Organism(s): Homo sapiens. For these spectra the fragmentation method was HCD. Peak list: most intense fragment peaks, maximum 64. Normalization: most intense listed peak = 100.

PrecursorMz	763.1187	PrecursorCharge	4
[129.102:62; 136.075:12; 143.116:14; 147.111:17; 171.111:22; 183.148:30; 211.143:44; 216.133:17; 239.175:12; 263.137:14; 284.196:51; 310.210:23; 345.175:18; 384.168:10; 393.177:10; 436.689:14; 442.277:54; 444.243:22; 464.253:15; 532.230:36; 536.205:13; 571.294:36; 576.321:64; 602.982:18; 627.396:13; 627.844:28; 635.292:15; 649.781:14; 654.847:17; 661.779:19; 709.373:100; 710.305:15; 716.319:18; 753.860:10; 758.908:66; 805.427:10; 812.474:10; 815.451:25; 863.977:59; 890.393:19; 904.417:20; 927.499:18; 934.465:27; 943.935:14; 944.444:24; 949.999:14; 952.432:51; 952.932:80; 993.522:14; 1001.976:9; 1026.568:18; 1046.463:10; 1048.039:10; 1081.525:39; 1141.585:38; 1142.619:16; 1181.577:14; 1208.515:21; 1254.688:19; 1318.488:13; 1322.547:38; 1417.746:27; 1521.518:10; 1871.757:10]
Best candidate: SKGSGDPSSSSSSGN[Deamidated]PLVYLDVDANGKPLGR (prob. 70%) or SKGSGDPSSSSSSGNPLVYLDVDANGKPLGR with an M+1 precursor (prob. 25%)
Source protein: Peptidyl-prolyl cis-trans isomerase F, mitochondrial (PPIF, P30405)
Protein's organism: Homo sapiens
Measured neutral mass: 3048.446 Da
Labelled peaks for the leading candidate:
136.075,immonium Y
143.116,LG-CO internal
171.111,LG internal
183.148,PL-CO internal
211.143,PL internal
216.133,b2
263.137,VY internal
310.210,PLV internal
393.177,b9-H2O^2
436.689,b10-H2O^2
442.277,y4
464.253,y9^2
532.230,b6
571.294,y11^2
576.321,y16^3
627.396,y6
627.844,y12^2
709.373,y13^2
716.319,b8
758.908,y14^2
812.474,y8
815.451,y15^2
863.977,y16^2
890.393,b10
927.499,y9
949.999,y18^2
993.522,y19^2
1026.568,y10
1141.585,y11
1208.515,b14
1254.688,y12
1417.746,y13